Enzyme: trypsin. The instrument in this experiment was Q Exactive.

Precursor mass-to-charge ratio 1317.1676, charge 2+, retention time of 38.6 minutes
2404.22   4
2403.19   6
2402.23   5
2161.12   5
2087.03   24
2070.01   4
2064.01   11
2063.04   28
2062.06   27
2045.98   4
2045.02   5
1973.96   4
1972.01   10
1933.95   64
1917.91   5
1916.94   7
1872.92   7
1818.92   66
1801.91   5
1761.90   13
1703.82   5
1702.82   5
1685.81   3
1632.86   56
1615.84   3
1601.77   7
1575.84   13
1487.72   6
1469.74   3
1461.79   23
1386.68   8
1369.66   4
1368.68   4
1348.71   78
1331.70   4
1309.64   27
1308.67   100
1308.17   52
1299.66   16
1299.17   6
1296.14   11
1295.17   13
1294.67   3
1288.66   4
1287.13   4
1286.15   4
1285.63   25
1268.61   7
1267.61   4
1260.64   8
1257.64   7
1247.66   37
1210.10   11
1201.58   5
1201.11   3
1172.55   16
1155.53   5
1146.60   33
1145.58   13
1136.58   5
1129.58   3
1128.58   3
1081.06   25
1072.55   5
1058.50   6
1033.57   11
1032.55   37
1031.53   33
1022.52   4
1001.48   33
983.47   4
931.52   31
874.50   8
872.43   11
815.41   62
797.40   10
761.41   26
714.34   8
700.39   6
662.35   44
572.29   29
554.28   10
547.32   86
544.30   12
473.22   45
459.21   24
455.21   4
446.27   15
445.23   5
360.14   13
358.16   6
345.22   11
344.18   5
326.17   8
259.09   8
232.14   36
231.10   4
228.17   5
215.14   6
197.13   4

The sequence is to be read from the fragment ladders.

Precursor m/z 1317.1676, charge 2+, neutral mass 2632.321 Da.

Reading the y ions from the C-terminus, with water plus a proton (19.018) as the start:
y2 232.14: +213.12 = maybe G + R, or N + V; order not shown
y3 345.22: +113.08 = L/I
y4 446.27: +101.05 = T
y5 547.32: +101.05 = T
y6 662.35: +115.03 = D
y7 761.41: +99.06 = V
y8 874.50: +113.09 = L/I
y9 931.52: +57.02 = G
y11 1146.60: +215.08 = maybe N + T, or Q + S; order not shown
y12 1247.66: +101.06 = T
y13 1348.71: +101.05 = T
y14 1461.79: +113.08 = L/I
y15 1575.84: +114.05 = N
y16 1632.86: +57.02 = G
y17 1761.90: +129.04 = E
y18 1818.92: +57.02 = G
y19 1933.95: +115.03 = D
y20 2062.06: +128.11 = K
y21 2161.12: +99.06 = V
From the last y ion up to MH+: 472.21 = residues left unassigned

b series | from N-terminus | start H+ (1.007):
b2 215.14: +214.13 = maybe L/I + T; order not shown
b3 344.18: +129.04 = E
b4 473.22: +129.04 = E
b5 572.29: +99.07 = V
b6 700.39: +128.10 = K
b7 815.41: +115.02 = D
b8 872.43: +57.02 = G
b9 1001.48: +129.05 = E
b10 1058.50: +57.02 = G
b11 1172.55: +114.05 = N
b12 1285.63: +113.08 = L/I
b13 1386.68: +101.05 = T
b14 1487.72: +101.04 = T
b15 1601.77: +114.05 = N
b16 1702.82: +101.05 = T
b18 1872.92: +170.10 = maybe A + V, or G + L/I; order not shown
b20 2087.03: +214.11 = maybe D + V; order not shown

From these steps alone: [gap 214.13]EEVKDGEGNLTTNTGLVDTTL[gap 213.12]. Read L as L or I.

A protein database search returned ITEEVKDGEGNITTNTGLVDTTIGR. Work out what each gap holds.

214.13 = IT (calculated 214.132)
213.12 = GR (calculated 213.123)
Calculated mass 2632.319 Da; observed 2632.321 Da.

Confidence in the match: firm, 99%
Annotation: y2 (232.14), y3 (345.22), y4 (446.27), y5 (547.32), y6 (662.35), y7 (761.41), y8 (874.50), y9 (931.52), y11 (1146.60), y12 (1247.66), y13 (1348.71), y14 (1461.79), y15 (1575.84), y16 (1632.86), y17 (1761.90), y18 (1818.92), y19 (1933.95), y20 (2062.06), y20^2 (1031.53), y21 (2161.12), y21^2 (1081.06), y22^2 (1145.58), y23^2 (1210.10), y24^2 (1260.64), b2 (215.14), b3 (344.18), b4 (473.22), b5 (572.29), b6 (700.39), b7 (815.41), b8 (872.43), b9 (1001.48), b10 (1058.50), b11 (1172.55), b12 (1285.63), b13 (1386.68), b14 (1487.72), b15 (1601.77), b16 (1702.82), b18 (1872.92), b20 (2087.03), y11-NH3 (1129.58), y16-NH3 (1615.84), y18-NH3 (1801.91), y20-NH3 (2045.02), y20-H2O^2 (1022.52), y21-NH3^2 (1072.55), b2-H2O (197.13), b3-H2O (326.17), b4-H2O (455.21), b5-H2O (554.28), b7-H2O (797.40), b9-H2O (983.47), b12-H2O (1267.61), b12-NH3 (1268.61), b20-NH3 (2070.01), a4 (445.23), a5 (544.30), a12 (1257.64), p-H2O^2 (1308.17), internal VK (228.17), internal TE (231.10), internal EE (259.09), internal EEV (358.16), internal TEE (360.14), internal TEEV (459.21), p-H2O^2 M+1 (1308.67), b16 M+1 (1703.82), y20 M+1 (2063.04), y20 M+2 (2064.01)